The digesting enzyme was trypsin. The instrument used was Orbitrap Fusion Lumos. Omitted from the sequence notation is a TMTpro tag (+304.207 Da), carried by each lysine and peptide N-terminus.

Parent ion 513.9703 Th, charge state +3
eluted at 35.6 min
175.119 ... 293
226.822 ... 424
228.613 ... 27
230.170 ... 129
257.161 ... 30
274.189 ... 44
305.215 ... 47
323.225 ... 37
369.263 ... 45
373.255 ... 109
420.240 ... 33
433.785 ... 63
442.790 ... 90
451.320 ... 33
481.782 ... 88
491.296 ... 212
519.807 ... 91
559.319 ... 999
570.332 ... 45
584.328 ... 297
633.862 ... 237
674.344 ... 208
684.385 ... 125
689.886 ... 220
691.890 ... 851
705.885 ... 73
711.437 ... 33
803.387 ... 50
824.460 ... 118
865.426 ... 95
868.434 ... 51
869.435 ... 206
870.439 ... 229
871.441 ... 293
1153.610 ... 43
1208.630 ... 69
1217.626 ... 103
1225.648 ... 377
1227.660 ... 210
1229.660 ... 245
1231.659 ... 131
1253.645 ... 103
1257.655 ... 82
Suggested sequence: KEDGEVVR, 0.40; KEGDEVVR, 0.35
The order of two neighbouring residues is in doubt.
Precursor neutral mass: 1538.889 Da
Annotation, assuming the first: 175.119 is y1; 274.189 is y2; 373.255 is y3; 559.319 is y5; 674.344 is y6; 803.387 is y7; 369.263 is b1^2; 433.785 is b2^2; 491.296 is b3^2; 519.807 is b4^2; 584.328 is b5^2; 633.862 is b6^2; 257.161 is y2-NH3; 305.215 is intact tag